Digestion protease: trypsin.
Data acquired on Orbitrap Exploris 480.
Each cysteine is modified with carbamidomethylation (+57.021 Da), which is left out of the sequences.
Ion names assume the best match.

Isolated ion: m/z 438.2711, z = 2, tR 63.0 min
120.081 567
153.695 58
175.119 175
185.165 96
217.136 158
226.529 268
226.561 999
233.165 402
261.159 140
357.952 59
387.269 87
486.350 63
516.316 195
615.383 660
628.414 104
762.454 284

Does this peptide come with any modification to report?
No, nothing to report.

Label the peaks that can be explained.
[(175.12, "y1"), (387.27, "y3"), (516.32, "y4"), (615.38, "y5"), (762.45, "y6"), (261.16, "b2"), (233.17, "a2"), (120.08, "imm(F)")]

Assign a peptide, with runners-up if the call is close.
LFVELVR
Probability correct: 99%

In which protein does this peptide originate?
Ras protein (DAEQUDRAFT_720030, A0A165UFX7, Daedalea quercina), residues 155 to 161; number of other genes with the same peptide: 1.

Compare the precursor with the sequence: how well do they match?
m/z (calc) = 438.2711; error = 0.0 ppm.